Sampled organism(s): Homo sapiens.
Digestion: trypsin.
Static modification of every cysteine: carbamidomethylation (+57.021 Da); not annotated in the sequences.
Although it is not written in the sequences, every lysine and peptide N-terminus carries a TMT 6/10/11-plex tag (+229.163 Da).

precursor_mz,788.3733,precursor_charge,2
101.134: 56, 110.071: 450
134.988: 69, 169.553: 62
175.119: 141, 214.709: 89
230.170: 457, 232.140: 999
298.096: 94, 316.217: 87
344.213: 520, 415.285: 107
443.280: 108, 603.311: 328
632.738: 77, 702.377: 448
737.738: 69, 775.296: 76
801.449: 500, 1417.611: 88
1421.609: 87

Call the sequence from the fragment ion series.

Precursor m/z 788.3733 at 2+ works out to 1574.732 Da neutral mass.

y ladder, starting at 19.018 for water plus a proton, read from the C-terminus:
y1 175.119: +156.101 = R
y2 232.140: +57.021 = G
y 775.296: +543.156 = a gap of unknown composition
Gap from the last y ion to MH+: 800.44 = a gap of unknown composition

In the b series, reading runs from the N-terminus and begins at a proton (1.007):
b1 344.213: +343.206 = N with the terminal +229.16
b2 443.280: +99.067 = V
b3 603.311: +160.031 = C(+57.02)
b4 702.377: +99.066 = V
b5 801.449: +99.072 = V

Combined: NVCVV<gap 543.156>GR. These steps give only the mass of each gap.

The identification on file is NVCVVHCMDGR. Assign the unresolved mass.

Gap 543.156 -> HC(+57.02)MD (543.157)
The peptide's calculated mass is 1574.732 Da.

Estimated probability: 99%
Fragment ions:
y1: 175.119
y2: 232.140
y6: 775.296
b1: 344.213
b2: 443.280
b3: 603.311
b4: 702.377
b5: 801.449
a1: 316.217
a2: 415.285
HC internal: 298.096
Imm-H: 110.071
intact tag: 230.170